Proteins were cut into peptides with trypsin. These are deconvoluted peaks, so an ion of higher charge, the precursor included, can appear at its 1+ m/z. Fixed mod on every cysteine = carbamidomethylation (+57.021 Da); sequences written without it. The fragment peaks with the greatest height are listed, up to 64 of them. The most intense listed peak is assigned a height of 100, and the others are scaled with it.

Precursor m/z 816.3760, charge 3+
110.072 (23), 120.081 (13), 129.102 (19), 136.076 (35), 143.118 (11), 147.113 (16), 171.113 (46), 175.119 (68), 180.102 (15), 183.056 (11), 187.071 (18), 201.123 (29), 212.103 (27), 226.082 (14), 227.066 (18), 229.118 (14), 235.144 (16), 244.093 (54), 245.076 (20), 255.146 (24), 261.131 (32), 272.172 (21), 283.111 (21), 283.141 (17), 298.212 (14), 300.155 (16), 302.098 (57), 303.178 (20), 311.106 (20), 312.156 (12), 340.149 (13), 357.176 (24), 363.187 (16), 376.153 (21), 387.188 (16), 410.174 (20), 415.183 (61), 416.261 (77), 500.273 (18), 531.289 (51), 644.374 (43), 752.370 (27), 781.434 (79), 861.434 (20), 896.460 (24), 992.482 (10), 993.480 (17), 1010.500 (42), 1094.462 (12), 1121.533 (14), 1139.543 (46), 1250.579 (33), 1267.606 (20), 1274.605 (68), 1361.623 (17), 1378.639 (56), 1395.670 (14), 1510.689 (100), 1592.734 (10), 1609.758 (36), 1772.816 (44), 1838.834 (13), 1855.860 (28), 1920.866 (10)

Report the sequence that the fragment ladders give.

For the precursor at m/z 816.3760 in charge state 3+, the neutral mass is 2446.106 Da.

From the C-terminus, the y series, with water plus one proton (19.018) as its origin:
y1 175.119: +156.101 = R
y2 303.178: +128.059 = Q
y3 416.261: +113.083 = L/I
y4 531.289: +115.028 = D
y5 644.374: +113.085 = L/I
y6 781.434: +137.060 = H
y7 896.460: +115.026 = D
y8 1010.500: +114.040 = N
y9 1139.543: +129.043 = E
y10 1267.606: +128.063 = Q
y11 1395.670: +128.064 = Q
y12 1510.689: +115.019 = D
y13 1609.758: +99.069 = V
y14 1772.816: +163.058 = Y
Taking the last y ion from MH+ leaves 674.30 = a stretch that the mass alone does not identify

From a start of one proton (1.007), the b ions read from the N-terminal end:
b2 171.113: +170.106 = possibly A + V, or G + L/I
b3 300.155: +129.042 = E
b4 415.183: +115.028 = D

The complement of y 1772.816 lies 260.12 from b 415.183: possibly L/I + M(+15.99), or P + Y

That gives <170.106>ED<260.12>YVDQQENDHLDLQR; these steps do not settle the rest. Mass does not tell L from I, so L stands for either.

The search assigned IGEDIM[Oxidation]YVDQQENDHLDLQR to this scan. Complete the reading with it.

170.106 = IG (calculated 170.106)
260.12 = IM[Oxidation] (calculated 260.119)
Peptide mass: 2446.107 Da (calculated).

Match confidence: almost certain, 99%
Peak labels: 175.119: y1, 303.178: y2, 416.261: y3, 531.289: y4, 644.374: y5, 781.434: y6, 896.460: y7, 1010.500: y8, 1139.543: y9, 1267.606: y10, 1395.670: y11, 1510.689: y12, 1609.758: y13, 1772.816: y14, 171.113: b2, 300.155: b3, 415.183: b4, 992.482: y8-H2O, 993.480: y8-NH3, 1121.533: y9-H2O, 1250.579: y10-NH3, 1378.639: y11-NH3, 1592.734: y13-NH3, 1855.860: y15-CH4SO, 143.118: a2, 387.188: a4, 187.071: int(GE), 201.123: int(DI-CO), 227.066: int(ED-H2O), 229.118: int(DI), 244.093: int(DQ), 245.076: int(ED), 283.111: int(M[Oxidation]Y-CO), 302.098: int(GED), 311.106: int(M[Oxidation]Y), 357.176: int(DLQ), 376.153: int(DIM[Oxidation]), 410.174: int(M[Oxidation]YV), 110.072: H immonium, 136.076: Y immonium